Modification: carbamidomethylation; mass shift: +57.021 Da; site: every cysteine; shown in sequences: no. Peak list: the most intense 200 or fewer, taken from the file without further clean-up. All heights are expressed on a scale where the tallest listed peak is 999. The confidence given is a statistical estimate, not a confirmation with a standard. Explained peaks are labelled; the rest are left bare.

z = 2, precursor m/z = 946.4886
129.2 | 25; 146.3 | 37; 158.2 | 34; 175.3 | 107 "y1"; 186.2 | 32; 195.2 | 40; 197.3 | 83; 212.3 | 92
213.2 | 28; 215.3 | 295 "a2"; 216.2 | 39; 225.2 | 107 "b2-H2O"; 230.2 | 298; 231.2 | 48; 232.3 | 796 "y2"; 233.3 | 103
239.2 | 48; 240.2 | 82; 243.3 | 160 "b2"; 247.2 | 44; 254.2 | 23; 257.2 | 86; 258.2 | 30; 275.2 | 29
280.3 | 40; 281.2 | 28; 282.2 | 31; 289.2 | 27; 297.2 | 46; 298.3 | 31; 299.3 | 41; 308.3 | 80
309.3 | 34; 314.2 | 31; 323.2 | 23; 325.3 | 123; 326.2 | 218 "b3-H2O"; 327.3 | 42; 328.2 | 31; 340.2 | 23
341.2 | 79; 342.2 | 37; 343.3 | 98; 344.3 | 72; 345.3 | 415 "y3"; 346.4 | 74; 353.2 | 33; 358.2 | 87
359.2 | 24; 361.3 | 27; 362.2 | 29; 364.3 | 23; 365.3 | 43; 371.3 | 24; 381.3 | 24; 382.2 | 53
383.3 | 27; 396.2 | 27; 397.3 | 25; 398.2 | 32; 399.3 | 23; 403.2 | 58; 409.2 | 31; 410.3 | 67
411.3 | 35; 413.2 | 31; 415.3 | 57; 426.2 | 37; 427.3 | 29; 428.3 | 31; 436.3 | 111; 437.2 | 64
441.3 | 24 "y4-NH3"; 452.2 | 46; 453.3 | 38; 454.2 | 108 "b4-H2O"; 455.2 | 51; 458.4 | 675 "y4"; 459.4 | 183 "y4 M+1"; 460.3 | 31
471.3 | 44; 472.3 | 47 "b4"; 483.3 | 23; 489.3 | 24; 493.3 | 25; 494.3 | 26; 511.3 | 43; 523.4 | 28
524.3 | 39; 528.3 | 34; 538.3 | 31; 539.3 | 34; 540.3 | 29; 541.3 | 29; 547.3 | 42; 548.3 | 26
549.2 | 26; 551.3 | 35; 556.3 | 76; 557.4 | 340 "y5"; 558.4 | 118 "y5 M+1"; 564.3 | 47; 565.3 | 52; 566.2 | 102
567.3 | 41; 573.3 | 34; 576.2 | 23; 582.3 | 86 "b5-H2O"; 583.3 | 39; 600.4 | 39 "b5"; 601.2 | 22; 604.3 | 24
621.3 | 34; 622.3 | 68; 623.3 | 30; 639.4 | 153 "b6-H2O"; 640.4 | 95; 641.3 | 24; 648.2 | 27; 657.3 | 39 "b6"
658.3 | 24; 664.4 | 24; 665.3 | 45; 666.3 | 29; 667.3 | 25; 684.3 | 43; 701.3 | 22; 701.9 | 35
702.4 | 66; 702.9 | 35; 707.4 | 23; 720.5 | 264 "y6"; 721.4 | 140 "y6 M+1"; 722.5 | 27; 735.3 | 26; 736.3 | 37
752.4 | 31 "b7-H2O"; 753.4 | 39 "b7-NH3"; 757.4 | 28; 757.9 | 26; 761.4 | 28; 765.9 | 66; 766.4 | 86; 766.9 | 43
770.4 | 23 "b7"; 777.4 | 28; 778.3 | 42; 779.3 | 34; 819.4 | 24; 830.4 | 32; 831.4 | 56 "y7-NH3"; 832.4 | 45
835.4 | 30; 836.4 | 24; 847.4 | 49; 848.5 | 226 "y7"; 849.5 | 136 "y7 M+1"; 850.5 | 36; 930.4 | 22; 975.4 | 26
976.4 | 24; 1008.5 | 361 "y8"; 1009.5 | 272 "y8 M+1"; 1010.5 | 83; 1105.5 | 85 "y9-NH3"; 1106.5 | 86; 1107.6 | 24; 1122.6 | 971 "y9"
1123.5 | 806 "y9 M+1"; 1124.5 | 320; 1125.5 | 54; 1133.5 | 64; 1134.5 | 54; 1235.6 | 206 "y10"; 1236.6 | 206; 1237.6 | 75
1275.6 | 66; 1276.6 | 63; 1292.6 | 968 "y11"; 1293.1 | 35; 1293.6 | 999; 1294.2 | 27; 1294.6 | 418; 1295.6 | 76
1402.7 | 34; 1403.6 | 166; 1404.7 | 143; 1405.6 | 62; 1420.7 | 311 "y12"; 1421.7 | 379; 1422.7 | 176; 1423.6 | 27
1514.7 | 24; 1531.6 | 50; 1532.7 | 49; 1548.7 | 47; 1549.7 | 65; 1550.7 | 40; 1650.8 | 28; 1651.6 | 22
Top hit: ELTQQGINCQYVLIGR
Confidence: 99%
Modifications: only the fixed ones
Precursor mass error: +0.2 ppm
Backbone bonds with an ion: 13 of 15
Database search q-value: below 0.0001
From protein: ATP synthase gamma chain (atpG, Q112Z7)
Position in protein: 107-122
Observed mass: 1890.963 Da
Stretches of unproven order: E1-L2, T3-Q4

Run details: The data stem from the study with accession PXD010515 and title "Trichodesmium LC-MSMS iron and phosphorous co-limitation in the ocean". Sample from Trichodesmium erythraeum IMS101. Recorded for this sample: strain: IMS101. Digestion protease: trypsin. Spectra from Orbitrap Fusion. The fragment scans are low resolution (about ±0.5 m/z).